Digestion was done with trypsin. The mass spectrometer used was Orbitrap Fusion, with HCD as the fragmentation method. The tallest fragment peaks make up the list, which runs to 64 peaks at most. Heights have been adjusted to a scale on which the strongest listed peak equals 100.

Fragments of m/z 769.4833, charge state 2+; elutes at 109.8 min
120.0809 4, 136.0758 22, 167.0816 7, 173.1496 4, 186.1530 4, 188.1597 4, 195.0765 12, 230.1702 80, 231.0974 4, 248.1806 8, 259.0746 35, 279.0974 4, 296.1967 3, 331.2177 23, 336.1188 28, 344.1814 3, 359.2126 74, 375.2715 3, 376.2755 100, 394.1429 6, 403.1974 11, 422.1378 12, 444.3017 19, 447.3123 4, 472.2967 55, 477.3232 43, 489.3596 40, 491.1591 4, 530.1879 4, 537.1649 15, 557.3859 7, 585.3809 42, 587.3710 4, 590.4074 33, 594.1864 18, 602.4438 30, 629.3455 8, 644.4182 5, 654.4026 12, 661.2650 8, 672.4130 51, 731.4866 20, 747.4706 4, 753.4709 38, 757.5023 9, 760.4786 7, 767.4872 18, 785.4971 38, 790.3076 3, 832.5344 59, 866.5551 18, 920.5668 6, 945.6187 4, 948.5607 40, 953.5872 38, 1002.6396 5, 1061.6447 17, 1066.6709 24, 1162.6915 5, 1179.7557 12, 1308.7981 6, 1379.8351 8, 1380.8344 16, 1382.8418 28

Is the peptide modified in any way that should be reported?
Yes, it is modified: a TMT 6/10/11-plex tag on the N-terminus and a TMT 6/10/11-plex tag on K9.

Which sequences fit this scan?
(tmt)-EILSLYLTK(tmt)
Posterior probability: 0.99
Other candidates: none in contention

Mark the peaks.
imm(Y) (136.08); tag ion (230.17); a1 (331.22); b1 (359.21); y1 (376.28); a2 (444.30); b2 (472.30); y2 (477.32); a3 (557.39); b3 (585.38); y3 (590.41); a4 (644.42); b4-H2O (654.40); b4 (672.41); y4 (753.47); a5 (757.50); p-H2O++ (760.48); b5-H2O (767.49); b5 (785.50); y5 (866.56); a6 (920.57); b6 (948.56); y6 (953.59); b7 (1061.64); y7 (1066.67); b8 (1162.69); y8 (1179.76)

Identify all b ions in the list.
b1, b2, b3, b4, b5, b6, b7 and b8.

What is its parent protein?
ATP-dependent zinc metalloprotease YME1L (YME1L, F3YDF1), residues 479 to 487.

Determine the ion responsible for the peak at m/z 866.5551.
m/z 866.5551: y5, the last 5 residues (LYLTK), charge 1+.

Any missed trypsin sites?
No, none.